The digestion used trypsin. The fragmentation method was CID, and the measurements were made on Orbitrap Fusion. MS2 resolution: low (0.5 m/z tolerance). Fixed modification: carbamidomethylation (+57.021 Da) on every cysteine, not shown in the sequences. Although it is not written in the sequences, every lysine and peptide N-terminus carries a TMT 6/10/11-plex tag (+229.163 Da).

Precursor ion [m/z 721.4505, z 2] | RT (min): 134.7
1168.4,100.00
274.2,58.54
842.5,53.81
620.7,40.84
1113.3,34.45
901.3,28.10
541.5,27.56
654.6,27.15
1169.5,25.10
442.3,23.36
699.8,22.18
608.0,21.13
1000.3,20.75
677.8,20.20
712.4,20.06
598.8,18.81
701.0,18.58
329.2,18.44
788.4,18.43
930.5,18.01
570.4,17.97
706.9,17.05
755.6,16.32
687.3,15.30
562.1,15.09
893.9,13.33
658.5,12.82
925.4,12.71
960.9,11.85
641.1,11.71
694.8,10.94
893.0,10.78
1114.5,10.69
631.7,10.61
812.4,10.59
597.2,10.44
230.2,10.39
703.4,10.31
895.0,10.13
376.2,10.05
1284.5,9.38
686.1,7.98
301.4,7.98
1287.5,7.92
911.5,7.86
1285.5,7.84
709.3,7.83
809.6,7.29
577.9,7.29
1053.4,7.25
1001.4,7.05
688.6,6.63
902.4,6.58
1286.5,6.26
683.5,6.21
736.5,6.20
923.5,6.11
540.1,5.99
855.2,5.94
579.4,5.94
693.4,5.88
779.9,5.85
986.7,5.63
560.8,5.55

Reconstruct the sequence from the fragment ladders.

The precursor at m/z 721.4505, charge 2+, has a neutral mass of 1440.886 Da.

Series: y; read from: C-terminus; start: water plus a proton (19.018):
y2 274.2: +255.2 = a gap, perhaps R + V
y(n) 687.3: +413.1 = a stretch that the mass alone does not identify
y(n) 788.4: +101.1 = T
y(n) 901.3: +112.9 = L/I
y(n) 1000.3: +99.0 = V
y(n) 1113.3: +113.0 = L/I
From the final y ion to the full peptide (MH+): 328.6 = V with the terminal +229.16

b ions, from the N-terminus, starting at a proton (1.007):
b1 329.2: +328.2 = V with the terminal +229.16
b2 442.3: +113.1 = L/I
b3 541.5: +99.2 = V
b4 654.6: +113.1 = L/I
b5 755.6: +101.0 = T
b6 812.4: +56.8 = G
b7 925.4: +113.0 = L/I
b9 1168.4: +243.0 = a gap, perhaps D + Q, or E + N, or G + W, or R + S
From the last b ion to the whole peptide (MH+ - H2O): 255.5 = a gap, perhaps R + V

The steps fix VLVLTGL[243.0][255.2], where a mass stands for residues that they leave open. Any L could be I.

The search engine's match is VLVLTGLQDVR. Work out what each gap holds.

QD weighs 243.086, for the gap of 243.0.
VR weighs 255.170, for the gap of 255.2.
Total: 1440.887 Da calculated, 1440.886 Da from the precursor.

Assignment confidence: 99%
Assignments:
y2	274.2
a1	301.4
b1	329.2
b2	442.3
b3	541.5
b4	654.6
y6	687.3
prec-H2O++	712.4
b5	755.6
y7	788.4
b6	812.4
y8	901.3
y8 iso1	902.4
b7	925.4
y9	1000.3
y9 iso1	1001.4
y10	1113.3
y10 iso1	1114.5
b9	1168.4
b9 iso1	1169.5